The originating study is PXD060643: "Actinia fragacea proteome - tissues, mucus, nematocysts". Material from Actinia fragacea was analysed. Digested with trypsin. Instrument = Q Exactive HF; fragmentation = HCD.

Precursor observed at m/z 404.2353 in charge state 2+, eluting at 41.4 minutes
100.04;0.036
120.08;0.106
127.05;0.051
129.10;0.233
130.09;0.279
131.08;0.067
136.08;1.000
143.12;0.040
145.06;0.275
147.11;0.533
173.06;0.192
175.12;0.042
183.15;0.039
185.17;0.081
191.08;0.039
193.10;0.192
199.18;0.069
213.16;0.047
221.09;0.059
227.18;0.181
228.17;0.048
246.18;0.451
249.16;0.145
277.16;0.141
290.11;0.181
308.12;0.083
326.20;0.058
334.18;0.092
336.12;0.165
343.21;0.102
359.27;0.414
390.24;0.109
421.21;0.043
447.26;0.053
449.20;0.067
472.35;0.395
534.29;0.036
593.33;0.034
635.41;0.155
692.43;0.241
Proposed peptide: GDYIIVK
Estimated confidence: high, 98%
Formula: C38H62N8O11
Error: +2.8 ppm
Residues the ladder does not order: G1-D2
Matched peaks:
100.04;0.036 "?"
120.08;0.106 "?"
127.05;0.051 "?"
129.10;0.233 "y1-H2O"
130.09;0.279 "y1-NH3"
131.08;0.067 "?"
136.08;1.000 "imm. Y"
143.12;0.040 "?"
145.06;0.275 "a2"
147.11;0.533 "y1"
173.06;0.192 "b2"
175.12;0.042 "?"
183.15;0.039 "?"
185.17;0.081 "internal-IV-CO"
191.08;0.039 "?"
193.10;0.192 "?"
199.18;0.069 "internal-II-CO"
213.16;0.047 "internal-IV"
221.09;0.059 "?"
227.18;0.181 "internal-II"
228.17;0.048 "y2-H2O"
246.18;0.451 "y2"
249.16;0.145 "internal-YI-CO"
277.16;0.141 "internal-YI"
290.11;0.181 "?"
308.12;0.083 "a3"
326.20;0.058 "?"
334.18;0.092 "?"
336.12;0.165 "b3"
343.21;0.102 "?"
359.27;0.414 "y3"
390.24;0.109 "internal-YII"
421.21;0.043 "a4"
447.26;0.053 "?"
449.20;0.067 "b4"
472.35;0.395 "y4"
534.29;0.036 "?"
593.33;0.034 "?"
635.41;0.155 "y5"
692.43;0.241 "?"